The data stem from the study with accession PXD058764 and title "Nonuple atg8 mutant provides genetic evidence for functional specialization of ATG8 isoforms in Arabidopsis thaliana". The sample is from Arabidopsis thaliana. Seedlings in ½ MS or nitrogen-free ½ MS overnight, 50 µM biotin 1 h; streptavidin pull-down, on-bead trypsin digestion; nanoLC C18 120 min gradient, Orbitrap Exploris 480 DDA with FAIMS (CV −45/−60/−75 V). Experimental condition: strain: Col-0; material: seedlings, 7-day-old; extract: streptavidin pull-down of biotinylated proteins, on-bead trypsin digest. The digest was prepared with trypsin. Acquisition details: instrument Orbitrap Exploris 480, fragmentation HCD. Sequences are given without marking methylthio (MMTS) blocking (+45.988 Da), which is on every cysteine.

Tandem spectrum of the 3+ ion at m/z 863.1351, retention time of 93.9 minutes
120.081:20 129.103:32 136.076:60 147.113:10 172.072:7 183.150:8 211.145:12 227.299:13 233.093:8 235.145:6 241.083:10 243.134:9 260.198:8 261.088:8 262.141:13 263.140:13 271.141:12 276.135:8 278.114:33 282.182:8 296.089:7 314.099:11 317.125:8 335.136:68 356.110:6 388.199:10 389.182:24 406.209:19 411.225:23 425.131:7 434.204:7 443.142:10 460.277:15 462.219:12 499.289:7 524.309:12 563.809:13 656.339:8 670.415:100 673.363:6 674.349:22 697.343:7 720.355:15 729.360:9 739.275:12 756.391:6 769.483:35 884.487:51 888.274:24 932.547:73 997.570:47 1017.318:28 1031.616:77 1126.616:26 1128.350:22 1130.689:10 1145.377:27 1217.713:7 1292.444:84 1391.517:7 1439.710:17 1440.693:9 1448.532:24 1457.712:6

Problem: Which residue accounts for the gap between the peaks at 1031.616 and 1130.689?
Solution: Peak-to-peak difference 99.073; matches valine (V), residue mass 99.068.

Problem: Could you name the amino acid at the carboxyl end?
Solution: Residue: lysine (K).

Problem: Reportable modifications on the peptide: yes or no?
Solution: No, none to report.

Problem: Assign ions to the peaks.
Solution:
670.415  y6+
1031.616  y9+
932.547  y8+
136.076  Y immonium
884.487  b9+
997.570  b10+
769.483  y7+
129.103  y1-H2O+
1126.616  b11+
411.225  int(PIAE)
674.349  b7+
1439.710  b14-H2O+
720.355  b14-H2O++
460.277  y4+
563.809  b11++
263.140  int(VY)
211.145  int(PL)
524.309  int(PIAEI)
1130.689  y10+
147.113  y1+
729.360  b14++
243.134  int(LE)
1440.693  b14-NH3+
282.182  b3-NH3+
260.198  y2+
183.150  int(PL-CO)
656.339  b7-H2O+
1217.713  y11+
499.289  b10++
172.072  int(GN)
697.343  int(PLLEED)
1457.712  b14+
235.145  int(VY-CO)

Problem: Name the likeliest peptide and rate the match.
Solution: KLGNSSSPLLEEDSVVYVPIAEIK, confident